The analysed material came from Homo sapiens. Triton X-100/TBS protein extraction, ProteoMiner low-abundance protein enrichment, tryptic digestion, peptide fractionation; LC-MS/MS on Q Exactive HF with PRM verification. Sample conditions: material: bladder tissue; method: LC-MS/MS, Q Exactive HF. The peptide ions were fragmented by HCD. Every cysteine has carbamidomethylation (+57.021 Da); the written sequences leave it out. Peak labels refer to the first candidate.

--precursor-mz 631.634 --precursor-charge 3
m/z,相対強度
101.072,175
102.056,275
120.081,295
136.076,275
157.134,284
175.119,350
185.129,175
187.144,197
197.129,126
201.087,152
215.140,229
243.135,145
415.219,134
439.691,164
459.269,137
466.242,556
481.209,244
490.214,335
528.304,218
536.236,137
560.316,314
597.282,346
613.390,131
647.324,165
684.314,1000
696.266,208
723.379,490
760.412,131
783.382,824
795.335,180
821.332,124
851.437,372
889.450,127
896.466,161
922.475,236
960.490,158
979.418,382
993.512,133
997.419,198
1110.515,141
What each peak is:
  175.119 y1 +R
  466.242 y4 +GFS
  597.282 y5 +M
  684.314 y6 +S
  783.382 y7 +V
  896.466 y8 +I
  536.236 b5
  696.266 b6 +C
  795.335 b7 +V
  1110.515 b10 +TTI
  979.418 b9-H2O
  187.144 int TI-CO
  197.129 int TI-H2O
  215.140 int TI
  102.056 imm E
  120.081 imm F
Assignment: PPPEDCVTTIVSMGFSR
Confidence: 99%
Formula: C81H129N21O27S2
Calculated monoisotopic mass: 1891.8808 Da
Matched intensity: 52%
Bonds covered: 9 of 16
Source protein: Ubiquitin carboxyl-terminal hydrolase 5 (USP5, P45974)
Location: 722-738
Organism: Homo sapiens
Measured neutral mass: 1891.880 Da